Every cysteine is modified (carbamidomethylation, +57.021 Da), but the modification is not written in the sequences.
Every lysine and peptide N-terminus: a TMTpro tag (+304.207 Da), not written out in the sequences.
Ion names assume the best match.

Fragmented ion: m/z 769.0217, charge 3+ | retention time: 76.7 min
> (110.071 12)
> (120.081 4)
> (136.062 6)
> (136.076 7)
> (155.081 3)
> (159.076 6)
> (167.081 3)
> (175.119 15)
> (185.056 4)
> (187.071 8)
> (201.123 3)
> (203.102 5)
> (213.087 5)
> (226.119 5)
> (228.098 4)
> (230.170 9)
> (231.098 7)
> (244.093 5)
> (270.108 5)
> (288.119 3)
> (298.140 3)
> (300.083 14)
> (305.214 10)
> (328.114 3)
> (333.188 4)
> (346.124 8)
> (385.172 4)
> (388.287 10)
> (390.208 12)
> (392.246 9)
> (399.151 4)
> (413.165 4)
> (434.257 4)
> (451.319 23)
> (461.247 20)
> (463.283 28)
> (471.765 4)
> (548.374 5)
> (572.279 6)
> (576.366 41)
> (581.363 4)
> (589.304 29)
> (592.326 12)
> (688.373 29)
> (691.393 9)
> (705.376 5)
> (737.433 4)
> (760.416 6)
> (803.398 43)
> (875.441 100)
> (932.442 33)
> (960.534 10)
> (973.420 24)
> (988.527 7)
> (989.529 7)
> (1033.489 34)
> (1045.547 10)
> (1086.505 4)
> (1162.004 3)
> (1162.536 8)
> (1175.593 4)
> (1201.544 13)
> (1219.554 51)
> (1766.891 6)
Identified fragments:
159.076,internal-GT
175.119,y1
187.071,internal-GE
203.102,internal-ET-CO
213.087,internal-ET-H2O
231.098,internal-ET
270.108,internal-GET-H2O
288.119,internal-GET
305.214,cleaved tag
328.114,internal-TED-H2O
333.188,y3
346.124,internal-TED
390.208,y4
392.246,b1
461.247,y5
463.283,b2
548.374,a3
572.279,y6-NH3
576.366,b3
589.304,y6
688.373,y7
691.393,b4
760.416,b5-H3PO4
803.398,y8
875.441,b6-H3PO4
932.442,y9
973.420,b6
988.527,b7-H3PO4
989.529,b7-H3PO4+i
1033.489,y10
1045.547,b8-H3PO4
1086.505,b7
1162.536,y11
1201.544,y12-H2O
1219.554,y12
Top candidate: SAIDS[Phospho]DIGETEDVQAGGTR (0.99)
Calculated mass: 2304.0443 Da
Precursor mass error: -0.5 ppm
Precursor neutral mass: 2304.043 Da
Order not shown by the fragments: S5-D6, G17-T18

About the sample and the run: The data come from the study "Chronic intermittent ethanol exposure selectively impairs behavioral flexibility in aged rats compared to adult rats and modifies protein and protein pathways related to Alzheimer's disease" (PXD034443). Organism: Rattus norvegicus. Recorded for this sample: material: hippocampus; time: young adult (8 weeks old at start); extract: phosphopeptide enrichment; tmt mix: ethanol gavage and water gavage rats; fraction: 3. Digestion enzyme: trypsin. Acquisition was done on Q Exactive HF.